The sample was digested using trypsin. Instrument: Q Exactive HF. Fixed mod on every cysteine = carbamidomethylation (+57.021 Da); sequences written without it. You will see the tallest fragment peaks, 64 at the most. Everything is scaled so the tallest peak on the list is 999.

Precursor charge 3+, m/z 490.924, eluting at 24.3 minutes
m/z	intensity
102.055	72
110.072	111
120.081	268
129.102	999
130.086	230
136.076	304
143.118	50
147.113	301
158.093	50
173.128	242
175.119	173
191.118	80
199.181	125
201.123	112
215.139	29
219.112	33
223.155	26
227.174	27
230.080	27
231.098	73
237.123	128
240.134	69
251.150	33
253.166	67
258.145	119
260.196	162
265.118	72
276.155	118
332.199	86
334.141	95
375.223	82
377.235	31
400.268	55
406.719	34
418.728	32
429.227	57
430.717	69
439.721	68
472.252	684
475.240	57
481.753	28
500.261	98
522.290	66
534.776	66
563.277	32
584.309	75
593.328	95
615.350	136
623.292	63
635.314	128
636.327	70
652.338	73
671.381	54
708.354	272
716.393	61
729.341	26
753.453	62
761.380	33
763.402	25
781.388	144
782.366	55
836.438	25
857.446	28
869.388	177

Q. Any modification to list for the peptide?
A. None.

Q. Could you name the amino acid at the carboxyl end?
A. K, lysine.

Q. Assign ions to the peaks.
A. 147.113 = y1 +K | 276.155 = y2 +E | 375.223 = y3 +V | 522.290 = y4 +F | 593.328 = y5 +A | 708.354 = y6 +D | 418.728 = y7^2 +K | 500.261 = y8^2 +Y | 472.252 = b4 | 635.314 = b5 +Y | 763.402 = b6 +K | 439.721 = b7^2 +D | 475.240 = b8^2 +A | 129.102 = y1-H2O | 130.086 = y1-NH3 | 258.145 = y2-H2O | 253.166 = b2-NH3 | 430.717 = b7-H2O^2 | 191.118 = int AF-CO | 219.112 = int AF | 334.141 = int DAF | 102.055 = E immonium | 120.081 = F immonium | 136.076 = Y immonium

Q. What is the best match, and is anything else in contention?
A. {"LRSDYKDAFVEK": "99%"}

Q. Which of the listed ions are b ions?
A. b4, b5, b6, b7 and b8.